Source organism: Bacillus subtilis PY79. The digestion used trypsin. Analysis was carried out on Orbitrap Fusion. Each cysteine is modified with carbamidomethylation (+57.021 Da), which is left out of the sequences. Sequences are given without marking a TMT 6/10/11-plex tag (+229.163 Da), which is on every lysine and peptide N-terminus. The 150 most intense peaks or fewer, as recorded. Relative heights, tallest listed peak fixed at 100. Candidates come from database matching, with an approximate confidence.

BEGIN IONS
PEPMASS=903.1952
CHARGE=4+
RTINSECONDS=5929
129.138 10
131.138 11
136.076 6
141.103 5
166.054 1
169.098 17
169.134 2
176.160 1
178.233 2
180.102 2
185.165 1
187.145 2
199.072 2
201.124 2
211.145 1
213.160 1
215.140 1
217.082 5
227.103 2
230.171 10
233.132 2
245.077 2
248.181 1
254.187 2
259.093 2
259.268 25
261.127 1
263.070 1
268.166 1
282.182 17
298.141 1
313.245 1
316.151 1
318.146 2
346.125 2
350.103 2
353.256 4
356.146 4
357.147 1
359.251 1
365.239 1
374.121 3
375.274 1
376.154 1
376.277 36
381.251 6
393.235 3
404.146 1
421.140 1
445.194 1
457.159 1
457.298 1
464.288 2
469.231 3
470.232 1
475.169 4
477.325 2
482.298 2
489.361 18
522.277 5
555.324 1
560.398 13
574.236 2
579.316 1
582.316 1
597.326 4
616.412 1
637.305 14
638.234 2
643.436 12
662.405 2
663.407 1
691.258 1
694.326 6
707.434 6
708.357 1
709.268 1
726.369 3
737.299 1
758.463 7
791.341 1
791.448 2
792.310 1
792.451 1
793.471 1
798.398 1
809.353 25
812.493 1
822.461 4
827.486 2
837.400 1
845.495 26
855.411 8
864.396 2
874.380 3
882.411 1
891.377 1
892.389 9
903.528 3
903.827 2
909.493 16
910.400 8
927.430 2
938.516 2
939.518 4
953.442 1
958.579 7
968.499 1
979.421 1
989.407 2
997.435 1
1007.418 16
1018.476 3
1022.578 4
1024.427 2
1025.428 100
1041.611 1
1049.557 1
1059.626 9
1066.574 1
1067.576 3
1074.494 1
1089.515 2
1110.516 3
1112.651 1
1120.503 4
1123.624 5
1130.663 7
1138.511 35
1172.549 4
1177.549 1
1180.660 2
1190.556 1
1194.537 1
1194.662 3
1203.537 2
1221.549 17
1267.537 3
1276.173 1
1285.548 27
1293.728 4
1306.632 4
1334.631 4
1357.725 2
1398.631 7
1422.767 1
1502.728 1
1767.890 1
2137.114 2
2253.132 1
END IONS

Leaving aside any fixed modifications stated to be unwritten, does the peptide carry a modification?
Yes, it has oxidation on M9 and oxidation on M25.

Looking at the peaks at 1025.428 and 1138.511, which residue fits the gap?
They sit 113.083 apart, and that matches leucine or isoleucine (L/I) (residue mass 113.084).

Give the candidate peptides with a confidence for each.
YEDGDTDLM[+15.9949]IPAIVTDEEYATISDM[+15.9949]AIK
Conf.: almost certain, 99%

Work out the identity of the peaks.
129.138: reporter ion, 131.138: reporter ion, 136.076: immonium Y, 141.103: int. PA-CO, 169.098: int. PA, 185.165: int. IV-CO, 187.145: int. TI-CO, 199.072: int. DT-H2O, 201.124: int. VT, 211.145: int. IP, 213.160: int. IV, 215.140: int. TI, 217.082: int. DT, 230.171: intact tag, 233.132: int. LM[+15.9949]-CO, 245.077: int. ED, 259.093: int. EE, 261.127: int. LM[+15.9949], 263.070: int. DM[+15.9949], 282.182: int. IPA, 298.141: int. VTD-H2O, 316.151: int. VTD, 346.125: int. TDE, 350.103: int. SDM[+15.9949], 359.251: y1-NH3, 365.239: a1, 374.121: int. DEE, 376.154: int. DLM[+15.9949], 376.277: y1, 381.251: int. PAIV, 393.235: b1, 421.140: int. SDM[+15.9949]A, 445.194: int. DTDL, 475.169: int. TDEE, 482.298: int. PAIVT, 489.361: y2, 522.277: b2, 560.398: y3, 597.326: int. PAIVTD, 637.305: b3, 643.436: y4-CH4SO, 694.326: b4, 707.434: y4, 758.463: y5-CH4SO, 791.341: b5-H2O, 809.353: b5, 822.461: y5, 845.495: y6-CH4SO, 882.411: a6, 892.389: b6-H2O, 909.493: y6, 910.400: b6, 958.579: y7-CH4SO, 997.435: a7, 1007.418: b7-H2O, 1022.578: y7, 1025.428: b7, 1059.626: y8-CH4SO, 1110.516: a8, 1120.503: b8-H2O, 1123.624: y8, 1130.663: y9-CH4SO, 1138.511: b8, 1194.662: y9, 1221.549: b9-CH4SO, 1267.537: b9-H2O, 1285.548: b9, 1293.728: y10-CH4SO, 1334.631: b10-CH4SO, 1357.725: y10, 1398.631: b10, 1422.767: y11-CH4SO, 1502.728: b12-CH4SO, 1767.890: y14-CH4SO

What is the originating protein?
D-alanine--D-alanine ligase (ddl, P96612), residues 251 to 278 (not unique: other genes encoding it, 1).

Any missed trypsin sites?
No.